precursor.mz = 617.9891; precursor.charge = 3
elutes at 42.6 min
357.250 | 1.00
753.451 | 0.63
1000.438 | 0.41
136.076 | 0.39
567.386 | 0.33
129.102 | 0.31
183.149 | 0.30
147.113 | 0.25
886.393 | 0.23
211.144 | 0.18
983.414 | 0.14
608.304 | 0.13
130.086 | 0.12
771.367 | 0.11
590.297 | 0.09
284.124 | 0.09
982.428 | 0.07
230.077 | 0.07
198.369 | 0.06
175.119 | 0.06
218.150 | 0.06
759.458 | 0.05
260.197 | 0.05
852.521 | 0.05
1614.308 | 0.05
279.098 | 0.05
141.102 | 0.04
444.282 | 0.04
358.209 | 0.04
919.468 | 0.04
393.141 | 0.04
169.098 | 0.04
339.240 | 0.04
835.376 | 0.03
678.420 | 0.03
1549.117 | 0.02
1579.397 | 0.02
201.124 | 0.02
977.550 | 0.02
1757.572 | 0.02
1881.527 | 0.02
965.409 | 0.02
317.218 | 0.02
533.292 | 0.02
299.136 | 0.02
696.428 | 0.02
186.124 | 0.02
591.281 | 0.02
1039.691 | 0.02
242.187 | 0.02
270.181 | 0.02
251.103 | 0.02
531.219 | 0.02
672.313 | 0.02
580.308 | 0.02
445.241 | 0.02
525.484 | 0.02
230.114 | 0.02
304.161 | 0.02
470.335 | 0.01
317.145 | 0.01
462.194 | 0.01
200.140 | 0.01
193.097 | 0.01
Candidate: KTQSYYDNVGEPIPIK
Probability correct: 99%
Elemental formula: C84H130N20O27; Matched intensity: 87%; Cleavages seen: 13 of 15; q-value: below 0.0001; Protein: Putative bcl2-associated athanogene (A0A3Q0KBW1); Organism: Schistosoma mansoni; Precursor neutral mass: 1850.945 Da; Residues the ladder does not order: K1-Q3
What each peak is:
147.113 → y1
260.197 → y2
357.250 → y3
470.335 → y4
567.386 → y5
696.428 → y6
753.451 → y7
852.521 → y8
358.209 → b3
445.241 → b4
608.304 → b5
771.367 → b6
886.393 → b7
1000.438 → b8
129.102 → y1-H2O
130.086 → y1-NH3
242.187 → y2-H2O
339.240 → y3-H2O
678.420 → y6-H2O
590.297 → b5-H2O
591.281 → b5-NH3
982.428 → b8-H2O
983.414 → b8-NH3
580.308 → a5
183.149 → PI-CO internal
211.144 → PI internal
230.077 → DN internal
230.114 → TQ internal
251.103 → SY internal
279.098 → YD internal
284.124 → GEP internal
299.136 → TQS-H2O internal
317.145 → TQS internal
393.141 → YDN internal
136.076 → imm(Y)

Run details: Biological source: Schistosoma mansoni. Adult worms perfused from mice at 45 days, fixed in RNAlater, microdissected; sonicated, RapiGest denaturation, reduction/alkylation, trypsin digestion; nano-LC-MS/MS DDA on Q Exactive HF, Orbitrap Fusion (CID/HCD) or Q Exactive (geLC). The sample: material: esophageal fragment; time: adult, 45 days after mouse infection. Proteins were digested with trypsin.